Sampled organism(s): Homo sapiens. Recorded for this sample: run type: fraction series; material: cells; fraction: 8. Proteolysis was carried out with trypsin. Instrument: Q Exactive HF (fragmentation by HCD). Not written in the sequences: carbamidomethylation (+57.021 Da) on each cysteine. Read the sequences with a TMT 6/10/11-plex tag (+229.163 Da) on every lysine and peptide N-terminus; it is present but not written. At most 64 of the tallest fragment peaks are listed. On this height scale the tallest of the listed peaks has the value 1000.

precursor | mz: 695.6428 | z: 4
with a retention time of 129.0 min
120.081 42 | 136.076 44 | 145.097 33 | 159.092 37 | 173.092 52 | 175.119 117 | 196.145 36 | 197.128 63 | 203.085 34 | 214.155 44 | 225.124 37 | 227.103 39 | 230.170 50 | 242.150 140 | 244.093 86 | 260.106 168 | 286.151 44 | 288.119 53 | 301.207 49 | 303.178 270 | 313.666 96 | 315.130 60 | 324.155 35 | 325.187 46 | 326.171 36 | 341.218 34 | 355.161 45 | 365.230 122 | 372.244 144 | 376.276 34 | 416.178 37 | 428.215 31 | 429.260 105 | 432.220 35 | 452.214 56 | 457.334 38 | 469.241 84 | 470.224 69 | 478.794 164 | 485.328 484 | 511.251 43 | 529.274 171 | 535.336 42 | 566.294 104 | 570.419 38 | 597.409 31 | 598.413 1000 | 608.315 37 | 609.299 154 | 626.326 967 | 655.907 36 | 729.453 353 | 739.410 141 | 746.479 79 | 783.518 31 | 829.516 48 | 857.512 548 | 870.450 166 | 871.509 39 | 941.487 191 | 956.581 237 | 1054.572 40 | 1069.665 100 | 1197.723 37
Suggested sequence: AALIMQVLQLTADQIAMLPPEQR (0.99)
Molecular formula: C120[13C]4H212N31[15N]O35S2
Theoretical neutral mass: 2778.5339 Da
Explained intensity: 83%
What each peak is:
175.119 y1+
303.178 y2+
432.220 y3+
529.274 y4+
626.326 y5+
313.666 y5++
739.410 y6+
870.450 y7+
941.487 y8+
1054.572 y9+
301.207 b1+
372.244 b2+
485.328 b3+
598.413 b4+
729.453 b5+
857.512 b6+
956.581 b7+
1069.665 b8+
1197.723 b9+
286.151 y2-NH3+
608.315 y5-H2O+
609.299 y5-NH3+
457.334 a3+
570.419 a4+
829.516 a6+
145.097 internal TA-CO
173.092 internal TA
203.085 internal AM
214.155 internal LQ-CO
227.103 internal PE
242.150 internal LQ
244.093 internal DQ
260.106 internal MQ
288.119 internal TAD
315.130 internal ADQ
324.155 internal PPE
341.218 internal QVL
355.161 internal PEQ
416.178 internal TADQ
428.215 internal ADQI
452.214 internal PPEQ
230.170 cleaved tag